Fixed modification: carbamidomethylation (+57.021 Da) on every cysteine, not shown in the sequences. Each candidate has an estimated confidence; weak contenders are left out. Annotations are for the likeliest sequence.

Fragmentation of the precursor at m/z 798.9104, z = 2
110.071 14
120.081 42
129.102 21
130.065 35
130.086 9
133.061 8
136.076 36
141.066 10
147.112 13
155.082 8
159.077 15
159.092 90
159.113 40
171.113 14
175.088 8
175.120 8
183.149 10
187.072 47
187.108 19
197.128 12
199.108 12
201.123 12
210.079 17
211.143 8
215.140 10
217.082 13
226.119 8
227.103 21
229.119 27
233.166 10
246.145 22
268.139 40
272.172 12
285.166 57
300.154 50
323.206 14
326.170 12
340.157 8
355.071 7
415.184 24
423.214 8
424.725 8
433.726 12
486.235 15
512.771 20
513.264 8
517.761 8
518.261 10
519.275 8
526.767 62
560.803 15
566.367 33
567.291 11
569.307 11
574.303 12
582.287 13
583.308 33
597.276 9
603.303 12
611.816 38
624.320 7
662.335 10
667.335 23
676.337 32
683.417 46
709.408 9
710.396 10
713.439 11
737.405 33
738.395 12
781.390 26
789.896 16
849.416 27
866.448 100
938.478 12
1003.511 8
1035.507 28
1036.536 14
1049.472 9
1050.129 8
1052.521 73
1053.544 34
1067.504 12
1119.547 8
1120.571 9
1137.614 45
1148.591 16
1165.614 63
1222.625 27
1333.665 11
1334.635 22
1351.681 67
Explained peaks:
133.061,y1 +N
246.145,y2 +I
285.166,b2 +QR
567.291,b5 +PGQ
624.320,b6 +G
737.405,b7 +L
866.448,b8 +E
433.726,b8^2
1052.521,b9 +W
526.767,b9^2
1165.614,b10 +I
583.308,b10^2
1222.625,b11 +G
611.816,b11^2
1351.681,b12 +E
676.337,b12^2
229.119,y2-NH3
415.184,y4-NH3
268.139,b2-NH3
849.416,b8-NH3
424.725,b8-H2O^2
1035.507,b9-NH3
517.761,b9-H2O^2
518.261,b9-NH3^2
1148.591,b10-NH3
574.303,b10-H2O^2
603.303,b11-NH3^2
1333.665,b12-H2O
1334.635,b12-NH3
667.335,b12-H2O^2
709.408,a7
1137.614,a10
789.896,precursor-H2O^2
155.082,internal PG
159.077,internal GE-CO
171.113,internal GL
187.072,internal GE
300.154,internal GLE
486.235,internal GLEW
582.287,internal PGQGLE
159.092,Imm-W
Putative peptide: QRPGQGLEWIGEIN
Chance of being right: 0.99
Modified residues: none
Monoisotopic mass: 1595.8056 Da
Precursor error: +0.4 ppm
Cleavages seen: 10 of 13
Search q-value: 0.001
Observed mass: 1595.806 Da

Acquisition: Organism(s): Mus musculus. The digest was prepared with trypsin. The spectra come from Q Exactive HF, and fragmentation was by HCD.